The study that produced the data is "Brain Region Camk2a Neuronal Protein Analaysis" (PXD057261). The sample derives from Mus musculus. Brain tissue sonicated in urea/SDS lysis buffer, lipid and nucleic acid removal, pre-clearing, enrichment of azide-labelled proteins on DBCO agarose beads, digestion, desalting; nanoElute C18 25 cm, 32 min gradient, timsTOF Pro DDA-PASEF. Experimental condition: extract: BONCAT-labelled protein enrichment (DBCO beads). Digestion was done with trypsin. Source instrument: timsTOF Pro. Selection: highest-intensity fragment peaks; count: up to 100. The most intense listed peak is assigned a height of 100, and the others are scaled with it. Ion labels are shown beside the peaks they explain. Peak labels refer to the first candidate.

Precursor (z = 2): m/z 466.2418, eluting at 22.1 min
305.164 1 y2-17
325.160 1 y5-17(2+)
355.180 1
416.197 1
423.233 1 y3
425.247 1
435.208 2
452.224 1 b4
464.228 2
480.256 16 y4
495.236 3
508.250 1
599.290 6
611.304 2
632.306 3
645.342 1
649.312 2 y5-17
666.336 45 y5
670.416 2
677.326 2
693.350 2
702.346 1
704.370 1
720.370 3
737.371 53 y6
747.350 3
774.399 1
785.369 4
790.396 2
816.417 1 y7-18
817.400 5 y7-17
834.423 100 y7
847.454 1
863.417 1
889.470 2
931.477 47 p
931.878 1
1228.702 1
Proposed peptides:
  PPAWGTFR: 0.99
Calculated monoisotopic mass: 930.4712 Da
Mass error: -2.3 ppm
Bonds covered: 5 of 7
Organism: Mus musculus
Precursor neutral mass: 930.469 Da